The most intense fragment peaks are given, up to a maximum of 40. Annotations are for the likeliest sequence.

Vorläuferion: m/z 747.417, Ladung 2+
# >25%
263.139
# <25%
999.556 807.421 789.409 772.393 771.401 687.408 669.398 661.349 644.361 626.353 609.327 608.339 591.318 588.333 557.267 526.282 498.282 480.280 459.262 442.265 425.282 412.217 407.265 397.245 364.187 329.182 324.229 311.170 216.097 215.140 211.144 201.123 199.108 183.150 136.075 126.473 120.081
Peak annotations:
- y2 +PF, 263.139
- y3 +T, 364.187
- y6 +PLL, 687.408
- b2 +QS, 216.097
- b3 +L, 329.182
- b4 +L, 442.265
- b6 +TT, 644.361
- b7 +Y, 807.421
- y4-H2O, 459.262
- y6-H2O, 669.398
- b3-H2O, 311.170
- b5-NH3, 526.282
- b6-H2O, 626.353
- b7-H2O, 789.409
- b9-H2O, 999.556
- int. PL-CO, 183.150
- int. TP, 199.108
- int. SL, 201.123
- int. PL, 211.144
- int. LT, 215.140
- int. PLL, 324.229
- F immonium, 120.081
- Y immonium, 136.075
Top candidate: QSLLTTYPLLTPF (0.99)
Mods: none
Elemental formula: C72H112N14O20
Matched intensity: 83%
Cleavages seen: 7 of 12
Protein match: Translation machinery-associated protein 20 (SMACR_03761, A0A8S8ZH57)
Location: 24-36
Protein's organism: Sordaria macrospora
Observed mass: 1492.819 Da
Peptide ends: one end was not made by the enzyme
Residues whose order the peaks leave open: Q1-S2, P8-L10, P12-F13

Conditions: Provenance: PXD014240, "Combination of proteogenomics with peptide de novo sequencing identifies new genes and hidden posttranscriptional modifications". Taxon: Sordaria macrospora. Recorded for this sample: strain: R19027 (wild type); genotype: wild type; genome: PRJNA391581; material: mycelium; time: 7 days; medium: BMM liquid medium; method: trypsin digestion, pH 8. The protease here was trypsin.